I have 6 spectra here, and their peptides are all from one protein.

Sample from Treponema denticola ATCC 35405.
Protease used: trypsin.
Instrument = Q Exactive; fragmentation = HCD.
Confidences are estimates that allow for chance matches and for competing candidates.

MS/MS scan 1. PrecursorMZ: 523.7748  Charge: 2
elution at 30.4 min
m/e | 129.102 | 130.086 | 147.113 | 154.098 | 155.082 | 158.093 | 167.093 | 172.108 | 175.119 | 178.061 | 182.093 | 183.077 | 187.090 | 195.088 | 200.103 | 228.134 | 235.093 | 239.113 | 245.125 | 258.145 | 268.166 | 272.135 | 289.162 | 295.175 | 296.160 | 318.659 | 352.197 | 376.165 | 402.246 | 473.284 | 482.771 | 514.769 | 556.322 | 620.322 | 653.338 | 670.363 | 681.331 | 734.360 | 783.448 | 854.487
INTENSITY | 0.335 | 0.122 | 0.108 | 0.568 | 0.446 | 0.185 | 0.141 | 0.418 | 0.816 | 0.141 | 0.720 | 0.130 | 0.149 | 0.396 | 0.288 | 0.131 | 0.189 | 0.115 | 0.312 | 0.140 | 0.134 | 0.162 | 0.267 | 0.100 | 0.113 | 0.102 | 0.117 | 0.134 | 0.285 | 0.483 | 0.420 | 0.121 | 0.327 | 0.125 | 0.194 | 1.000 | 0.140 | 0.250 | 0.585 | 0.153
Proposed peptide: QAINM(ox)ALNR
Conf.: near certain
Peaks accounted for: 158.093 -> y1-17, 172.108 -> a2, 175.119 -> y1, 182.093 -> b2-18, 183.077 -> b2-17, 200.103 -> b2, 228.134 -> int(IN), 272.135 -> y2-17, 289.162 -> y2, 295.175 -> b3-18, 296.160 -> b3-17, 402.246 -> y3, 473.284 -> y4, 514.769 -> prec-18^2, 556.322 -> y5-64, 620.322 -> y5, 670.363 -> y6-64, 734.360 -> y6, 783.448 -> y7-64, 854.487 -> y8-64

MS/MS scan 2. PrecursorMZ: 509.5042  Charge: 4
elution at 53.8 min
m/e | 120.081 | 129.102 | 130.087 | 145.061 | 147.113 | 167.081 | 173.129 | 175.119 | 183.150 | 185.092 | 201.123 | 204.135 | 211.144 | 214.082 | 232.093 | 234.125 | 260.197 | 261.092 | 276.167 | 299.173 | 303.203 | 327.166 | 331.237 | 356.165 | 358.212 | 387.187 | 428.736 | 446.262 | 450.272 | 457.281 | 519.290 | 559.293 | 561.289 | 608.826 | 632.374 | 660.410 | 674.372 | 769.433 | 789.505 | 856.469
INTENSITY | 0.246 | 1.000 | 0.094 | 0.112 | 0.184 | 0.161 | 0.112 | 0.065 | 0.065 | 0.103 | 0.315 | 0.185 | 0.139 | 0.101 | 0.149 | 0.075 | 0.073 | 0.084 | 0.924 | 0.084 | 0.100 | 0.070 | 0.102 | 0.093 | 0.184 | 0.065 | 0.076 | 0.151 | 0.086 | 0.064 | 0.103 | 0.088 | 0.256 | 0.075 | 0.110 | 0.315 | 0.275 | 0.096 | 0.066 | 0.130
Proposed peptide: EMIATDSAVNFSHIKDTR
Conf.: near certain
Peaks accounted for: 120.081 -> imm F, 175.119 -> y1, 261.092 -> b2, 276.167 -> y2, 356.165 -> b3-18, 428.736 -> y7^2, 519.290 -> y4, 559.293 -> y9^2, 608.826 -> y10^2, 632.374 -> y5, 769.433 -> y6, 856.469 -> y7

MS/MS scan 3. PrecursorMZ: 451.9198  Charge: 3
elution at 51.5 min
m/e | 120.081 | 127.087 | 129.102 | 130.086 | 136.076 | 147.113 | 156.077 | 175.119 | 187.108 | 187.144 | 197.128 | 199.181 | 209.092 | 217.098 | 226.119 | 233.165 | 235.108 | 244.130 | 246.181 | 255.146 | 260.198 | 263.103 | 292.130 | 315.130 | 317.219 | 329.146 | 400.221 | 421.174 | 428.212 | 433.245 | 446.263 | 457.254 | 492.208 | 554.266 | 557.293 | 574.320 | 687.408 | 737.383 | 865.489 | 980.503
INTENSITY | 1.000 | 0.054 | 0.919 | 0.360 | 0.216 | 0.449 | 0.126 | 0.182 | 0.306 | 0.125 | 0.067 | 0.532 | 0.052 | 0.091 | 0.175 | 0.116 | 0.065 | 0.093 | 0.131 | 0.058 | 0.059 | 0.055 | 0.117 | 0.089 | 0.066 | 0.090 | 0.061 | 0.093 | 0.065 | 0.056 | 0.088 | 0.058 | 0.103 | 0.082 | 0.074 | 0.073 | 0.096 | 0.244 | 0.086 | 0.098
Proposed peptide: IIFDKYQEAVK
Conf.: near certain
Peaks accounted for: 120.081 -> imm F, 129.102 -> y1-18, 130.086 -> y1-17, 136.076 -> imm Y, 147.113 -> y1, 199.181 -> a2, 235.108 -> int(FD-28), 244.130 -> int(DK), 246.181 -> y2, 263.103 -> int(FD), 292.130 -> int(YQ), 317.219 -> y3, 329.146 -> int(QEA), 421.174 -> int(YQE), 428.212 -> int(QEAV), 433.245 -> y7^2, 446.263 -> y4, 492.208 -> int(YQEA), 557.293 -> y5-17, 574.320 -> y5, 737.383 -> y6, 980.503 -> y8

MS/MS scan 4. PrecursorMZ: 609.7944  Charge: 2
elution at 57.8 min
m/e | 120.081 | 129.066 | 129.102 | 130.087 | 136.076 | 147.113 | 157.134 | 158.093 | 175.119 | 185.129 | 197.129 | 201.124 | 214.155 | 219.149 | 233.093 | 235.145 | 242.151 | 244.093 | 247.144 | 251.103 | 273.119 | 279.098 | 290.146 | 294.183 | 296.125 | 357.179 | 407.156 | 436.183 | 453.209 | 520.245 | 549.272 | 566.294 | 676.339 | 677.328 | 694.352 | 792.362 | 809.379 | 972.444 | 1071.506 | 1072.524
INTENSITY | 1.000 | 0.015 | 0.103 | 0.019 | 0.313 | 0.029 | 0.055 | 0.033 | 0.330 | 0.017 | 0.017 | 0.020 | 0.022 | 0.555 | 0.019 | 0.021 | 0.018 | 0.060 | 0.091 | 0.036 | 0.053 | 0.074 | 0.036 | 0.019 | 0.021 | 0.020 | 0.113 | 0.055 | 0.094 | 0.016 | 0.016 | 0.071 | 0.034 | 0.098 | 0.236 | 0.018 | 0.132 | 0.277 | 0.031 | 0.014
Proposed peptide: FVYDQIYDR
Conf.: near certain
Peaks accounted for: 120.081 -> imm F, 136.076 -> imm Y, 158.093 -> y1-17, 175.119 -> y1, 214.155 -> int(QI-28), 219.149 -> a2, 242.151 -> int(QI), 244.093 -> int(DQ), 247.144 -> b2, 251.103 -> int(YD-28), 273.119 -> y2-17, 279.098 -> int(YD), 290.146 -> y2, 357.179 -> int(DQI), 407.156 -> int(YDQ), 436.183 -> y3-17, 453.209 -> y3, 549.272 -> y4-17, 566.294 -> y4, 676.339 -> y5-18, 677.328 -> y5-17, 694.352 -> y5, 809.379 -> y6, 972.444 -> y7, 1071.506 -> y8

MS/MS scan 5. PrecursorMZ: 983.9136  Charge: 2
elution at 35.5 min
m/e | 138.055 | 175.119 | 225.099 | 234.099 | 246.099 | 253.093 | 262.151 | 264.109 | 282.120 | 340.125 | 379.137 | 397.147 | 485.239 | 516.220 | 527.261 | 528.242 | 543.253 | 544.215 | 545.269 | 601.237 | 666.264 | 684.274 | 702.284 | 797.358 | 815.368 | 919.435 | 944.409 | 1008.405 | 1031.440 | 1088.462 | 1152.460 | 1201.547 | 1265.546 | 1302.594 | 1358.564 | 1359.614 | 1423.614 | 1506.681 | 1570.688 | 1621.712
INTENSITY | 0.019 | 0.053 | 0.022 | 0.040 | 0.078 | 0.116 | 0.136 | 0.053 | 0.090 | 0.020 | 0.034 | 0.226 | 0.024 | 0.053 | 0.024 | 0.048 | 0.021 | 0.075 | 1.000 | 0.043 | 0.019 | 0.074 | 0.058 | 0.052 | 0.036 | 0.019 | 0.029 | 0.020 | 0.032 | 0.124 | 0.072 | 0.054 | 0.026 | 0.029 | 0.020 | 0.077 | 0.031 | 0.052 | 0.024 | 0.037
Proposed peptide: GSHDFGTIGSGGSM(ox)DPGESR
Conf.: near certain
Peaks accounted for: 175.119 -> y1, 225.099 -> int(SH), 253.093 -> int(HD), 262.151 -> y2, 264.109 -> b3-18, 282.120 -> b3, 340.125 -> int(SHD), 379.137 -> b4-18, 397.147 -> b4, 516.220 -> a5, 527.261 -> y5-18, 528.242 -> y5-17, 544.215 -> b5, 545.269 -> y5, 601.237 -> b6, 684.274 -> b7-18, 702.284 -> b7, 797.358 -> b8-18, 815.368 -> b8, 944.409 -> y10-64, 1008.405 -> y10, 1031.440 -> y11-64, 1088.462 -> y12-64, 1152.460 -> y12, 1201.547 -> y13-64, 1265.546 -> y13, 1302.594 -> y14-64, 1358.564 -> b15-64, 1359.614 -> y15-64, 1423.614 -> y15, 1506.681 -> y16-64, 1570.688 -> y16, 1621.712 -> y17-64

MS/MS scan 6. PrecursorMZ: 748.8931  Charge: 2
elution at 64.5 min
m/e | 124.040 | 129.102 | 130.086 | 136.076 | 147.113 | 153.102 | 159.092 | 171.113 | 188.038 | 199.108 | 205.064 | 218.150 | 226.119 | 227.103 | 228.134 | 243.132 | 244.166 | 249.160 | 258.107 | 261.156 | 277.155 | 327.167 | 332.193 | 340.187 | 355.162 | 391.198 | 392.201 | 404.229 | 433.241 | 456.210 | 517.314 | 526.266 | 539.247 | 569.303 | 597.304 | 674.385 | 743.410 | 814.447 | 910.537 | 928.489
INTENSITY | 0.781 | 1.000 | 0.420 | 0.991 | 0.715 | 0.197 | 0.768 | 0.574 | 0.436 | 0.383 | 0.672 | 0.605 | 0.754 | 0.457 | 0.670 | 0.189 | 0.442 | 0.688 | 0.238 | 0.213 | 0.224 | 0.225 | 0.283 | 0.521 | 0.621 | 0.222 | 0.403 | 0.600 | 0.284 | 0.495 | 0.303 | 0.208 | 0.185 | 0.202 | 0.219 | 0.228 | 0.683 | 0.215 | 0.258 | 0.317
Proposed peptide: TPQEINAPELWAK
Conf.: near certain
Peaks accounted for: 129.102 -> y1-18, 130.086 -> y1-17, 147.113 -> y1, 159.092 -> imm W, 171.113 -> a2, 199.108 -> b2, 218.150 -> y2, 327.167 -> b3, 340.187 -> int(PEL), 355.162 -> int(PQE), 404.229 -> y3, 456.210 -> b4, 517.314 -> y4, 526.266 -> int(PELW), 597.304 -> int(PELWA), 743.410 -> y6, 814.447 -> y7, 928.489 -> y8

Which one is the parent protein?
Oligopeptide/dipeptide ABC transporter, peptide-binding protein (TDE_1273, Q73N82).

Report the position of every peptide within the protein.
FVYDQIYDR (63-71), TPQEINAPELWAK (199-211), QAINMALNR (316-324), GSHDFGTIGSGGSMDPGESR (423-442), EMIATDSAVNFSHIKDTR (443-460), IIFDKYQEAVK (479-489).

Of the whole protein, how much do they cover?
The peptides cover 80 of the 531 residues, i.e. 15%.